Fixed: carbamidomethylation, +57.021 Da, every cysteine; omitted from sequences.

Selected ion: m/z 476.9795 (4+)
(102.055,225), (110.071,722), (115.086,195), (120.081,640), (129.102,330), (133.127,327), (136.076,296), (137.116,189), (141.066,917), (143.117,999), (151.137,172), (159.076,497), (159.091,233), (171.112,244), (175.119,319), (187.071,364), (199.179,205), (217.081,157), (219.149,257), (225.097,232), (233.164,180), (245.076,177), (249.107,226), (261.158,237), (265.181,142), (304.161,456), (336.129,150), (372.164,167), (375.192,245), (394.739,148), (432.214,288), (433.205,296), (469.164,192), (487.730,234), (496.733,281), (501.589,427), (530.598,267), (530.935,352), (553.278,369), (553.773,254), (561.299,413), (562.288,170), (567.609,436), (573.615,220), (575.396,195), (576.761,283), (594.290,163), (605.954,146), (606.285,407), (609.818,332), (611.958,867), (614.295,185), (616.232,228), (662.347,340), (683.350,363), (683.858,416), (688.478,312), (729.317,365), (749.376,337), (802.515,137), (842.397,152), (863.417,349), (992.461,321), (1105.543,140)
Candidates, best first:
1. ADESHFLIENSTKEER [99%]
Calculated mass: 1903.8912 Da
Error: -1.2 ppm
Bonds covered: 15 of 15
From protein: DNA topoisomerase 2-binding protein 1 (TOPBP1, Q92547)
Position in protein: 731-746
Neutral mass: 1903.889 Da
Order not shown by the fragments: none
Peak annotations:
ion	m/z
imm(E)	102.055
imm(H)	110.071
imm(F)	120.081
a2	159.076
y1	175.119
b2	187.071
ES internal	217.081
SH internal	225.097
FL-CO internal	233.164
DE internal	245.076
FL internal	261.158
y2	304.161
SHF internal	372.164
y6^2	375.192
y7^2	432.214
y3	433.205
DESH internal	469.164
y8-H2O^2	487.730
y8^2	496.733
y12^3	501.589
y13^3	530.598
y13^3 M+1	530.935
y9^2	553.278
y4	561.299
y14^3	573.615
y10^2	609.818
y15^3	611.958
y5	662.347
y11^2	683.350
y11^2 M+1	683.858
y6	749.376
y7	863.417
y8	992.461
y9	1105.543

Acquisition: Organism: Homo sapiens. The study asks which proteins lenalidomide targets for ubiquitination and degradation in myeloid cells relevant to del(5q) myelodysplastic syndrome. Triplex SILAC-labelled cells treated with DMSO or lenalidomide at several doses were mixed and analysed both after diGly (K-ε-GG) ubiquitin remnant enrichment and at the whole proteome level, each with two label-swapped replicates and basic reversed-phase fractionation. Recorded for this sample: extract: whole proteome; method: triplex SILAC (light/medium/heavy), basic reversed-phase fractionation, Q Exactive; silac mix: light lenalidomide 1 uM, medium lenalidomide 10 uM, heavy DMSO; fraction: 11. Digestion enzyme: trypsin. The technique used to fragment the peptides was HCD.